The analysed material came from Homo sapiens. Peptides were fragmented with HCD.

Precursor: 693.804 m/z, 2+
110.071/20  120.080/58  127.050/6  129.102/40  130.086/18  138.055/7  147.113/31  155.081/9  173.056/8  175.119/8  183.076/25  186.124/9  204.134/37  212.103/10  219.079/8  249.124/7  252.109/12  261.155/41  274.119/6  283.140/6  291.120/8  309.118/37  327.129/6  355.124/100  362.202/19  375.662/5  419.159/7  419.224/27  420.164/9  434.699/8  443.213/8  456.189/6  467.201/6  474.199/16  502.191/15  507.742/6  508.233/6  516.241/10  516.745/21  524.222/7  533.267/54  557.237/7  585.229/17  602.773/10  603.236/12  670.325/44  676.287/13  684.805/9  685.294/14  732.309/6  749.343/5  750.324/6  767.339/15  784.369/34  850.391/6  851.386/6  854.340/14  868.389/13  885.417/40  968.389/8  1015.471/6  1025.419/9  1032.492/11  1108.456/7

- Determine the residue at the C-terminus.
  Lysine (K).

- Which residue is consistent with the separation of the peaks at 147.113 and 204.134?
  The peaks are 57.021 apart, matching glycine (G) with residue mass 57.021.

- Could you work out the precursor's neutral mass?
  M = (m/z − 1.00728) × 2 = 1385.593 Da.

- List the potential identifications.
  (pyro)-QAGDFTNHNGTGGK
Reliability: 99%

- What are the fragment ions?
  110.071 → immonium H
120.080 → immonium F
129.102 → y1-H2O
130.086 → y1-NH3
147.113 → y1
155.081 → a2
173.056 → internal GD
183.076 → b2
186.124 → y2-H2O
204.134 → y2
212.103 → a3
249.124 → internal FT
252.109 → internal NH
261.155 → y3
327.129 → a4
355.124 → b4
362.202 → y4
419.159 → b8-NH3 2+
419.224 → y5
434.699 → y9-NH3 2+
443.213 → y9 2+
467.201 → internal TNHN
474.199 → a5
502.191 → b5
507.742 → y10-H2O 2+
508.233 → y10-NH3 2+
516.241 → y6-NH3
516.745 → y10 2+
533.267 → y6
585.229 → b6-H2O
602.773 → y12 2+
603.236 → b6
670.325 → y7
684.805 → prec-H2O 2+
685.294 → prec-NH3 2+
767.339 → y8-NH3
784.369 → y8
854.340 → b8
868.389 → y9-NH3
885.417 → y9
968.389 → b9
1032.492 → y10

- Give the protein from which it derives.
  Peptidyl-prolyl cis-trans isomerase F, mitochondrial (PPIF, P30405), residues 105 to 118.

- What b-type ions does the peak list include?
  b2, b4, b5, b6, b8 and b9.

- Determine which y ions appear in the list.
  y1, y2, y3, y4, y5, y6, y7, y8, y9, y10 and y12.